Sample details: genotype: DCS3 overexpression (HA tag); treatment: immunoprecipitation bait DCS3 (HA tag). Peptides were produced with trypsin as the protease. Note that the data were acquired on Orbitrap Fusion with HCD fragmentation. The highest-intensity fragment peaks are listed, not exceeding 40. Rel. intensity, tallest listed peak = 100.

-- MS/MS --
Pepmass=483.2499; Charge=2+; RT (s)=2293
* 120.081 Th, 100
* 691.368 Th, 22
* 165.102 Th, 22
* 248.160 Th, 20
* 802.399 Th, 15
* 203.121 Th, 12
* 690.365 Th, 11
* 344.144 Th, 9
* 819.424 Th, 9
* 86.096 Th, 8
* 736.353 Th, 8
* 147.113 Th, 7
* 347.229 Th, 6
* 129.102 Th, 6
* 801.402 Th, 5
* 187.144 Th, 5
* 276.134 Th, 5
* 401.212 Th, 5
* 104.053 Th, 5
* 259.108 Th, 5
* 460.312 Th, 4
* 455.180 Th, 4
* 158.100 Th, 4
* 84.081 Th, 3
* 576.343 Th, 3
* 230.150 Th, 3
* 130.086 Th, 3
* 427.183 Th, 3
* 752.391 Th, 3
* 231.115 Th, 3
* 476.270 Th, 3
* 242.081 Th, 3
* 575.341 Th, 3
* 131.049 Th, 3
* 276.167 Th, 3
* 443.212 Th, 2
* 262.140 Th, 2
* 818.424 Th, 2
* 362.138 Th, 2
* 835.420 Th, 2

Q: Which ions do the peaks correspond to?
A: immonium K-NH3 84.081; immonium L/I 86.096; immonium F 120.081; y1-H2O 129.102; y1-NH3 130.086; y1 147.113; y2-H2O 230.150; y2 248.160; b2-NH3 259.108; b2 276.134; internal DDL 344.144; y3 347.229; internal DDLV 443.212; y4 460.312; y5 575.341; y6 690.365; y7-NH3 801.402; y7 818.424

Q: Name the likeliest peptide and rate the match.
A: FQDDLVTK
Confidence: 99%